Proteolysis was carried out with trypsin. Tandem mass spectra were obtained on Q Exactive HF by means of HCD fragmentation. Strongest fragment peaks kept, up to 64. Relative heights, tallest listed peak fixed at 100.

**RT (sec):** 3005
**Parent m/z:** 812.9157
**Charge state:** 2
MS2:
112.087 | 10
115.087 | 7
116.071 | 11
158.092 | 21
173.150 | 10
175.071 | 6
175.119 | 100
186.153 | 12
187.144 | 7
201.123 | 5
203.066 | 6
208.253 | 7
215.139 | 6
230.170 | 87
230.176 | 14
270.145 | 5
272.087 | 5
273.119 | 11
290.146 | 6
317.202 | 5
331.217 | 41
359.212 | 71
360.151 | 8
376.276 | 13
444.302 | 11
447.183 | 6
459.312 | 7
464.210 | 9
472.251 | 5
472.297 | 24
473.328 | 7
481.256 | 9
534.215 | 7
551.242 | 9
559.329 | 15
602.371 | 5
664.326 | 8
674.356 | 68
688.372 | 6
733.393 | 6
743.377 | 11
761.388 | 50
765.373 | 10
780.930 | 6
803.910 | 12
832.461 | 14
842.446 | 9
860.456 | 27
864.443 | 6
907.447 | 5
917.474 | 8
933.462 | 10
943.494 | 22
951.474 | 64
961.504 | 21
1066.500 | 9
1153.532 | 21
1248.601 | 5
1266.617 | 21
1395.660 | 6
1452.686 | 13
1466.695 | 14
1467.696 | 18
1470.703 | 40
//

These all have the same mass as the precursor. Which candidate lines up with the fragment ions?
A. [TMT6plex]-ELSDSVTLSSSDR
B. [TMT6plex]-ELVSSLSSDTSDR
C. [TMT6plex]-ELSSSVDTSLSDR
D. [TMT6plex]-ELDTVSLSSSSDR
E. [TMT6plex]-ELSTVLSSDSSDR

[TMT6plex]-ELSDSVTLSSSDR, candidate A.

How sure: 99%
Assigned peaks:
  112.087 imm. R-NH3
  158.092 y1-NH3
  175.071 internal SS
  175.119 y1
  187.144 internal TL-CO
  201.123 internal LS
  203.066 internal SD
  215.139 internal TL
  230.170 intact tag
  273.119 y2-NH3
  290.146 y2
  331.217 a1
  359.212 b1
  360.151 y3-NH3
  444.302 a2
  447.183 y4-NH3
  464.210 y4
  472.297 b2
  534.215 y5-NH3
  551.242 y5
  559.329 b3
  664.326 y6
  674.356 b4
  733.393 a5
  743.377 b5-H2O
  761.388 b5
  765.373 y7
  803.910 parent-H2O^2
  832.461 a6
  842.446 b6-H2O
  860.456 b6
  864.443 y8
  933.462 y9-H2O
  943.494 b7-H2O
  951.474 y9
  961.504 b7
  1066.500 y10
  1153.532 y11
  1248.601 y12-H2O
  1266.617 y12